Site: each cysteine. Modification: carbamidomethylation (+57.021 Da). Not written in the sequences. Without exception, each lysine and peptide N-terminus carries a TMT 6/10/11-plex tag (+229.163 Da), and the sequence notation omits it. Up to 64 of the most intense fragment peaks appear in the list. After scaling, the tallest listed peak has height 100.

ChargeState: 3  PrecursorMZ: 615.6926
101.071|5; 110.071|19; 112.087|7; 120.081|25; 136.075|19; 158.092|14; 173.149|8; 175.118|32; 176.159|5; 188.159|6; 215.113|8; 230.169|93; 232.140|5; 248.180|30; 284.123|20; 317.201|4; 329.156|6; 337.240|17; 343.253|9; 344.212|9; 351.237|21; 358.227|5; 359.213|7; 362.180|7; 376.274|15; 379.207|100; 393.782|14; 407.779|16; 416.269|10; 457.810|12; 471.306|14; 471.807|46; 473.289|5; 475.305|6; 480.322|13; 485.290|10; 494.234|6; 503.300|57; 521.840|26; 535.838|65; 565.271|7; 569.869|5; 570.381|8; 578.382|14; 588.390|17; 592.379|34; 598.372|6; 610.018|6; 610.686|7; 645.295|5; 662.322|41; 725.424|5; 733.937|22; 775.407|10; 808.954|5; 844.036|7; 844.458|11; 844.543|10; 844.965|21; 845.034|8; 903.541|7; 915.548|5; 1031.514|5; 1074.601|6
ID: NKLQQLPADFGR, probability 99%
Elemental formula: C77[13C]8H139N21[15N]2O22 | Protein's organism: Mus musculus | Observed mass: 1844.056 Da | Order not fixed by the main ion series: none
Annotated peaks:
379.207  y3
230.169  tag ion
535.838  b5(2+)
471.807  b4(2+)
662.322  y6
592.379  b6(2+)
175.118  y1
120.081  Imm-F
733.937  b9(2+)
351.237  b2(2+)
284.123  internal PAD
407.779  b3(2+)
158.092  y1-NH3
775.407  y7
344.212  b1
215.113  y2-NH3
112.087  Imm-R-NH3
362.180  y3-NH3
565.271  y5
610.018  p-NH3(3+)
494.234  y4
725.424  b9-NH3(2+)
101.071  Imm-Q
645.295  y6-NH3
1031.514  y9
232.140  y2

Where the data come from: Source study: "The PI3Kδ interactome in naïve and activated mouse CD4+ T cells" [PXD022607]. Species: Mus musculus. Cleavage enzyme: trypsin. Mass spectrometer: Q Exactive Plus. Fragmentation method: HCD.